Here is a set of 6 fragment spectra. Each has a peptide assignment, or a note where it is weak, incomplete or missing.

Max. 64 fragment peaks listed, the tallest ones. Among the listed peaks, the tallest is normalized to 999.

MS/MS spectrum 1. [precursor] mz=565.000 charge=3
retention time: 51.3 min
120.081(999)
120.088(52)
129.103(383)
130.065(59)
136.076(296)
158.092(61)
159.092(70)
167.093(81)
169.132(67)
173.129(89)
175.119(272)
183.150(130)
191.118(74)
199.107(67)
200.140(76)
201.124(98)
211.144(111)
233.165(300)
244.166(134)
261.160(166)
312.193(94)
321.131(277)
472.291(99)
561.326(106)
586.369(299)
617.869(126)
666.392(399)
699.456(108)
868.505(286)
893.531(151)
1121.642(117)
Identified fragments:
mz,ion
120.081,imm. F
158.092,y1-NH3
175.119,y1
183.150,internal PI-CO
199.107,internal TP
211.144,internal PI
233.165,a2
261.160,b2
312.193,internal TPI
561.326,y9^2
586.369,y5
617.869,y10^2
666.392,y11^2
699.456,y6
893.531,y7
1121.642,y9
Proposed peptides:
1. IFTPIVEH[+57.0215]LGLQIR - 75%
2. none of these - 25%

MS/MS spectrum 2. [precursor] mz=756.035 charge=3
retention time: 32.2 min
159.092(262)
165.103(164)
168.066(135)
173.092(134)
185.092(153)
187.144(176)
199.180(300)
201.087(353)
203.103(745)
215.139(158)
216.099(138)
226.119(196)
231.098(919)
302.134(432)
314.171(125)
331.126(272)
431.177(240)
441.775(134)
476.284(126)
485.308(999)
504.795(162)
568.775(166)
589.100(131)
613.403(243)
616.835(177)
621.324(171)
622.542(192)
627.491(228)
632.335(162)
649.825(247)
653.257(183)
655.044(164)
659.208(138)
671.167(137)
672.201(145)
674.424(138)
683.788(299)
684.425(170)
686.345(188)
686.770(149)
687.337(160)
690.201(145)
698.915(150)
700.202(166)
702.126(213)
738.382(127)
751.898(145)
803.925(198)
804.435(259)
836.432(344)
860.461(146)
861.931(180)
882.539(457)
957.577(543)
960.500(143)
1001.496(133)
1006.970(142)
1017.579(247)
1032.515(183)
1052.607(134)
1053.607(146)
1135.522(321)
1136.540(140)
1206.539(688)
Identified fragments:
mz,ion
203.103,a2
231.098,b2
302.134,b3
314.171,internal AEL
331.126,internal SQD
431.177,b4
441.775,y8^2
476.284,y9-H3PO4^2
485.308,y4
613.403,y5
882.539,y8
1032.515,y9-NH3
1052.607,y10-H3PO4
1053.607,y10-H3PO4 isotope
Proposed peptides:
1. TEAELSQDLETS[+79.9663]PTAKPQIK - 85%
2. none of these - 15%
Bonds covered: 6 of 19
Organism: Homo sapiens
Order taken from the database: T1-E2, L5-S12, P13-A15, P17-K20

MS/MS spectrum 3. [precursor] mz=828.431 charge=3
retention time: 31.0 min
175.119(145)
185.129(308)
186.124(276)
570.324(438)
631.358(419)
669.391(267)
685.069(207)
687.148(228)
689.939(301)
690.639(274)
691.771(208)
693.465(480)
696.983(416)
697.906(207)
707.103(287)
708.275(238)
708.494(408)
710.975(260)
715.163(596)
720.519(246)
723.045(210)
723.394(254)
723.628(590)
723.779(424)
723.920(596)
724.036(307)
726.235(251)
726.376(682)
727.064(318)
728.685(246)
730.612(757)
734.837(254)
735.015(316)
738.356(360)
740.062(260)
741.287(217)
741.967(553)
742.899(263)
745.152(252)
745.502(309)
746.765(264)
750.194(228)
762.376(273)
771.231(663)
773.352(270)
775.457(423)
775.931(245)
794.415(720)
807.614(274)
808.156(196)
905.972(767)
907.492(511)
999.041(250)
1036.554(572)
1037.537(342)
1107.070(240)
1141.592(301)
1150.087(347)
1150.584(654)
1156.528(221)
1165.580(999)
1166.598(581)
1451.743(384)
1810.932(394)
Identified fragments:
mz,ion
175.119,y1
185.129,b2
186.124,y3-H2O^2
631.358,y5
726.376,y11^2
794.415,y6
905.972,y14^2
907.492,y7
1036.554,y8
1150.087,y19^2
1150.584,y19^2 isotope
1165.580,y9
1451.743,y11
1810.932,y14
Proposed peptides:
1. ALSSEGKPYVTK[+57.0215]EELYQNLTR - 40%
2. none of these - 60%

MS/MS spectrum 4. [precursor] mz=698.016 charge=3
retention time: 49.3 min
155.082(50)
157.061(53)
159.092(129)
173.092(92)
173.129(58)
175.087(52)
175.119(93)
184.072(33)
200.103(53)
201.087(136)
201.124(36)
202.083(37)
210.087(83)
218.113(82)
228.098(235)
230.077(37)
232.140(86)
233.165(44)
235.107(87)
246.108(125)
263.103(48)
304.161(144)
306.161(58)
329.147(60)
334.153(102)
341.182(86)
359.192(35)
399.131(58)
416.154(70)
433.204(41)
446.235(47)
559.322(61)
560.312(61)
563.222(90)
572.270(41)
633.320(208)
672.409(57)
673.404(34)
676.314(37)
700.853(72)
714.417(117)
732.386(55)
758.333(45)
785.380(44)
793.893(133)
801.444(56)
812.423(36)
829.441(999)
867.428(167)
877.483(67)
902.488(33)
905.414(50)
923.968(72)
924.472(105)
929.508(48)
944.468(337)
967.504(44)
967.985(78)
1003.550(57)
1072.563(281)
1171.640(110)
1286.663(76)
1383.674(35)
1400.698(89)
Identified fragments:
mz,ion
159.092,imm. W
173.129,internal SI-CO
175.119,y1
201.124,internal SI
202.083,internal ND-CO
218.113,a2
228.098,b2-H2O
230.077,internal ND
246.108,b2
304.161,y2
306.161,internal FW-CO
329.147,internal NDV
334.153,internal FW
341.182,b3-H2O
359.192,b3
416.154,internal WND
433.204,y3
563.222,internal FWND
633.320,y5
700.853,y12^2
732.386,y6
785.380,y13-NH3^2
793.893,y13^2
812.423,y7-NH3
829.441,y7
867.428,y14^2
923.968,y15^2
924.472,y15^2 isotope
944.468,y8
1072.563,y9
1171.640,y10
1286.663,y11
1383.674,y12-NH3
1400.698,y12
Proposed peptides:
1. [+57.0215]-TSIFWNDVKDPVSIEER - 70%
2. none of these - 30%

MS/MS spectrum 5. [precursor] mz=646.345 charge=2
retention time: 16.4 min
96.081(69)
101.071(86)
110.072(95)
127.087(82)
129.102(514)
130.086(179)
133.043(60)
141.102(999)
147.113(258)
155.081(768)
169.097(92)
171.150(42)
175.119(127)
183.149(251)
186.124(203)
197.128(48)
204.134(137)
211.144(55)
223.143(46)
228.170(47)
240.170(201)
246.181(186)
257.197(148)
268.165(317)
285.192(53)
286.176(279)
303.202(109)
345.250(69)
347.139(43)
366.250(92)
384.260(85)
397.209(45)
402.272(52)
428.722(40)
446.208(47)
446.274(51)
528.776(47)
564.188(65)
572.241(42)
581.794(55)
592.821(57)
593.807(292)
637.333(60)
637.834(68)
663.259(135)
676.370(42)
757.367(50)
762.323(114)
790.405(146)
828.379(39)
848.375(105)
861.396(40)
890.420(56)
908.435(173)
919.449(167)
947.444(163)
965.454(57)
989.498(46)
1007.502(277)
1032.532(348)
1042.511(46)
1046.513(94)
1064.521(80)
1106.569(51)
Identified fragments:
mz,ion
129.102,y1-H2O
130.086,y1-NH3
133.043,imm. C(cam)
147.113,y1
186.124,b1
228.170,y2-H2O
246.181,y2
257.197,a2
268.165,b2-NH3
285.192,b2
345.250,y3
347.139,internal SC[+57.0215]V
366.250,b3-H2O
384.260,b3
446.208,y8-NH3^2
637.834,p-NH3^2
848.375,b7
890.420,y8-H2O
908.435,y8
919.449,a8
947.444,b8
989.498,y9-H2O
1007.502,y9
1046.513,b9
1106.569,y10
Proposed peptides:
1. [+57.0215]-KVVGC[+57.0215]SC[+57.0215]VVVK - 50%
2. K[+57.0215]VVGC[+57.0215]SC[+57.0215]VVVK - 40%
Organism: Homo sapiens

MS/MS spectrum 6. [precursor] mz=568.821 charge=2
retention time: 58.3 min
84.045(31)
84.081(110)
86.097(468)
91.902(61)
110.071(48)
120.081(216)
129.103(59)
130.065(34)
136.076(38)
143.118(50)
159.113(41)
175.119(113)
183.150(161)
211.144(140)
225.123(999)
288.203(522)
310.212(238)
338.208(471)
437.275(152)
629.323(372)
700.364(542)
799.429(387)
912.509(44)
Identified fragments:
mz,ion
84.045,imm. E-H2O
86.097,imm. L/I
175.119,y1
183.150,internal PL-CO
211.144,internal PL
225.123,b2
288.203,y2
310.212,a3
338.208,b3
437.275,b4
629.323,y5
700.364,y6
799.429,y7
912.509,y8
Proposed peptides:
1. [+27.9949]-VPLVAPEDLR - 90%
Bonds covered: 6 of 9
Organism: Homo sapiens
Order taken from the database: V1-P2, P6-D8

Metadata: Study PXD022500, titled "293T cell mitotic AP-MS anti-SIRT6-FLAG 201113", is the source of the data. Organism: Homo sapiens. The study asks how SIRT6 and the anaphase-promoting complex (APC/C) regulate each other during mitosis. HEK293T cells stably expressing FLAG-tagged SIRT6 or an empty vector were arrested in mitosis with paclitaxel, and anti-FLAG immunoprecipitates were analysed by affinity purification mass spectrometry to find SIRT6 interaction partners. Experimental condition: strain: HEK293T; material: cells; treatment: paclitaxel (mitotic arrest); time: mitosis; medium: DMEM with 10% fetal bovine serum; extract: anti-FLAG immunoprecipitation, in-gel digest. Digestion of the proteins employed trypsin. MS2 spectra: HCD, acquired on Q Exactive HF.